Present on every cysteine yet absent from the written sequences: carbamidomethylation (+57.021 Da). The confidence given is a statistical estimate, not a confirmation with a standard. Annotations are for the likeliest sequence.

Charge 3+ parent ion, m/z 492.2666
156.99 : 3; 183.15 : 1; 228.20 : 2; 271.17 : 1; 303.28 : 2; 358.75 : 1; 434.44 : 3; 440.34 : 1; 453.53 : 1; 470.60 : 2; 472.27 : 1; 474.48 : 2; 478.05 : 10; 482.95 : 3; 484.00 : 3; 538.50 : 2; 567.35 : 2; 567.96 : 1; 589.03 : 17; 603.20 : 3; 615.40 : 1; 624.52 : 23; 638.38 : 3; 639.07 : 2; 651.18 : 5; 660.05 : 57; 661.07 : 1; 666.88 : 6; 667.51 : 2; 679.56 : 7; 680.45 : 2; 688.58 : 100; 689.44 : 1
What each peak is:
  603.20 y4
  538.50 y8(2+)
  589.03 y9(2+)
  624.52 y10(2+)
  660.05 y11(2+)
  688.58 y12(2+)
  156.99 b2
Candidate peptides:
1. VGAATETELK(carb)ERK (prob. 85%)
2. something else (prob. 15%)
Modifications: carbamylation on K10 | Calculated monoisotopic mass: 1473.7787 Da | Share of listed intensity explained: 75% | Precursor neutral mass: 1473.778 Da

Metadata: Biological source: Bacillus subtilis subsp. subtilis str. 168. Enzyme: trypsin. Fragmented by CID. The fragment scans are low resolution (about ±0.5 m/z).